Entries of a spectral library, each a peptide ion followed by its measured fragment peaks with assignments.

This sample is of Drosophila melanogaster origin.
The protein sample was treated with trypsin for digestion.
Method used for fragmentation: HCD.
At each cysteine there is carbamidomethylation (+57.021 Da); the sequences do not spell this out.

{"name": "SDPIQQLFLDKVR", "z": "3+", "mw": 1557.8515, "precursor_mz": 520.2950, "mz_array": [101.072, 102.056, 110.072, 111.208, 115.051, 120.082, 128.096, 129.103, 130.087, 131.119, 136.077, 142.124, 147.114, 147.519, 149.869, 157.062, 174.774, 175.072, 175.109, 175.120, 183.150, 185.128, 185.166, 203.068, 209.800, 209.808, 209.821, 211.145, 215.086, 242.151, 243.135, 258.145, 303.403, 305.162, 329.186, 334.674, 339.204, 344.192, 402.284, 406.485, 464.264, 467.263, 517.312, 556.314, 565.328, 575.298, 580.349, 585.378, 591.356, 593.306, 630.396, 638.198, 669.394, 706.391, 719.446, 733.375, 777.464, 797.451, 830.422, 890.549, 1018.609, 1098.022, 1142.087, 1146.668], "intensity_array": [139, 76, 87, 71, 137, 544, 91, 332, 103, 68, 114, 71, 120, 62, 65, 338, 63, 256, 67, 322, 452, 86, 88, 146, 115, 749, 1000, 133, 87, 79, 92, 80, 457, 67, 74, 68, 102, 65, 155, 65, 200, 129, 177, 148, 154, 117, 140, 79, 80, 178, 277, 64, 130, 219, 64, 99, 199, 213, 107, 136, 135, 66, 80, 109], "annotation": ["imm Q", "", "", "", "", "imm F", "", "", "", "", "", "", "", "", "", "", "", "a2", "", "y1", "", "", "", "b2", "", "", "", "", "", "", "", "", "", "", "", "", "internal PIQ", "", "y3", "", "", "internal PIQQ", "y4", "", "y9-NH3++", "", "internal PIQQL", "", "", "", "y5", "", "", "", "", "", "y6", "", "", "y7", "y8", "", "", "y9"]}
Confidence: firm